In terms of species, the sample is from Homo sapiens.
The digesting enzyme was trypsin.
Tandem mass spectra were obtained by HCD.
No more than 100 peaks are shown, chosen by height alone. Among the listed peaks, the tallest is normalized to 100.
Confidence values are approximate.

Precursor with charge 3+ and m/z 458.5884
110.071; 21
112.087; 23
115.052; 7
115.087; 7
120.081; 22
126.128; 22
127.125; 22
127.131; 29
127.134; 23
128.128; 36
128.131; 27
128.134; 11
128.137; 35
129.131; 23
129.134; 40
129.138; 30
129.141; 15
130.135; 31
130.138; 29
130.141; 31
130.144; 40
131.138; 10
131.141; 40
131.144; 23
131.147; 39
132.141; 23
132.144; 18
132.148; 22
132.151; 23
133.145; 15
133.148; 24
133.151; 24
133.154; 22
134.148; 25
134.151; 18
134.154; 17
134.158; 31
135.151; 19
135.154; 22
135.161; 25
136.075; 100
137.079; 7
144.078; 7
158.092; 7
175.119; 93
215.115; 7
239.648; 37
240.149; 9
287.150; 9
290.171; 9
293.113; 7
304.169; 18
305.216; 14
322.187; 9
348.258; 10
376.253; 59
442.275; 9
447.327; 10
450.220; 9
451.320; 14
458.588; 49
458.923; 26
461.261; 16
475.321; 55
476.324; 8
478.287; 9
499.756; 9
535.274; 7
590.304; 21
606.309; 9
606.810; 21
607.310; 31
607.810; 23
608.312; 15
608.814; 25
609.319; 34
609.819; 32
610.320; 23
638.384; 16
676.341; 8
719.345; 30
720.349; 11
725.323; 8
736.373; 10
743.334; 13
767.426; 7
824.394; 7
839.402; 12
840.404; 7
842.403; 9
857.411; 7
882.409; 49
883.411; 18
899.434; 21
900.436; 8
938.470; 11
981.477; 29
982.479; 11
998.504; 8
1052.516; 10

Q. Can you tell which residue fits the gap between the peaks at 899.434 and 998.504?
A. With a residue mass of 99.068, valine (V) matches the gap of 99.070.

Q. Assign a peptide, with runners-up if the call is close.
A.
- [+304.2071]-AVYEEFRR, probability 99%

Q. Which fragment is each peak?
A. {"175.12": "y1 +R", "478.29": "y3 +FR", "239.65": "y3^2", "304.17": "y4^2 +E", "736.37": "y5 +E", "899.43": "y6 +Y", "450.22": "y6^2", "998.50": "y7 +V", "499.76": "y7^2", "376.25": "b1 +[+304.2071]-A", "475.32": "b2 +V", "638.38": "b3 +Y", "767.43": "b4 +E", "158.09": "y1-17", "461.26": "y3-17", "590.30": "y4-17", "719.35": "y5-17", "882.41": "y6-17", "981.48": "y7-17", "348.26": "a1", "447.33": "a2", "458.59": "parent^3", "293.11": "int. YE", "112.09": "immonium R-17", "120.08": "immonium F", "136.08": "immonium Y", "305.22": "cleaved tag", "126.13": "reporter", "127.13": "reporter", "127.13": "reporter", "127.13": "reporter", "128.13": "reporter", "128.13": "reporter", "128.13": "reporter", "128.14": "reporter", "129.13": "reporter", "129.13": "reporter", "129.14": "reporter", "129.14": "reporter", "130.14": "reporter", "130.14": "reporter", "130.14": "reporter", "130.14": "reporter", "131.14": "reporter", "131.14": "reporter", "131.14": "reporter", "131.15": "reporter", "132.14": "reporter", "132.14": "reporter", "132.15": "reporter", "132.15": "reporter", "133.15": "reporter", "133.15": "reporter", "133.15": "reporter", "133.15": "reporter", "134.15": "reporter", "134.15": "reporter", "134.15": "reporter", "134.16": "reporter", "135.15": "reporter", "135.15": "reporter", "135.16": "reporter", "137.08": "immonium Y+i", "240.15": "y3^2+i", "458.92": "parent^3+i", "476.32": "b2+i", "720.35": "y5-17+i", "883.41": "y6-17+i", "900.44": "y6+i", "982.48": "y7-17+i"}

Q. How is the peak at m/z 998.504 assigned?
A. Peak m/z 998.504 -> y7: the last 7 residues (VYEEFRR), charge 1+.

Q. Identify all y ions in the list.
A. y1, y3, y4, y5, y6 and y7.